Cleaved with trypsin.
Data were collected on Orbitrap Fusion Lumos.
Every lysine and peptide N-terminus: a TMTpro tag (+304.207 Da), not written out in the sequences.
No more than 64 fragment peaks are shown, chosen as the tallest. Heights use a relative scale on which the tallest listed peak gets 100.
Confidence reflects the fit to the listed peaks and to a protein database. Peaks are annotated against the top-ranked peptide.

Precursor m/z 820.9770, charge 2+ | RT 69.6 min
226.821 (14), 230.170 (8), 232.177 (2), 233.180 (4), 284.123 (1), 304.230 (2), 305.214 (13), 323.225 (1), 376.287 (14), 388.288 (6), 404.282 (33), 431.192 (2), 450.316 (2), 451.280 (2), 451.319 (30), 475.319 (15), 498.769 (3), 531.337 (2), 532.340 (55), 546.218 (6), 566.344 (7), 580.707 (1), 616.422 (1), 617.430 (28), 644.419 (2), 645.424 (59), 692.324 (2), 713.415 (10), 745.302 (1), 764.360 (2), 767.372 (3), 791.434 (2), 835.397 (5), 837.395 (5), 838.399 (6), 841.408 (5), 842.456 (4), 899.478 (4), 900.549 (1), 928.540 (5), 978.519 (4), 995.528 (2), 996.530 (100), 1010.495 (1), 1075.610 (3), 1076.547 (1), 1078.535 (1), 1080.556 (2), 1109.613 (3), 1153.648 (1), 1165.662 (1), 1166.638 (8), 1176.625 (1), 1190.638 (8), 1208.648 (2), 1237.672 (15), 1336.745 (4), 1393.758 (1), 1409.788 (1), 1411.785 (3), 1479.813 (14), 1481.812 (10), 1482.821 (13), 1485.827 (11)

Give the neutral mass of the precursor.
1639.939 Da, calculated as (m/z − 1.00728) × 2.

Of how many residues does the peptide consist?
10 residues.

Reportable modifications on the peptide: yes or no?
No, none to report.

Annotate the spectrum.
284.12 internal PGE, 305.21 whole tag, 376.29 a1, 404.28 b1, 431.19 internal PGEF, 451.32 y1, 475.32 b2, 498.77 y6++, 532.34 b3, 546.22 internal PGEFD, 566.34 y2, 617.43 a4, 645.42 b4, 713.42 y3, 842.46 y4, 899.48 y5, 900.55 a7, 928.54 b7, 978.52 y6-H2O, 996.53 y6, 1075.61 b8, 1109.61 y7, 1166.64 y8, 1190.64 b9, 1237.67 y9

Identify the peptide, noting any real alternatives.
VAGIPGEFDK - 0.99

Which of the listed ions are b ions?
b1, b2, b3, b4, b7, b8 and b9.

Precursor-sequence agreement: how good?
The theoretical value, m/z 820.9788, yields a relative error of -2.2 ppm.

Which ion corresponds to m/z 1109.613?
m/z 1109.613 = y7; the last 7 residues (IPGEFDK), charge 1+.

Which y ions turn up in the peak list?
y1, y2, y3, y4, y5, y6, y7, y8 and y9.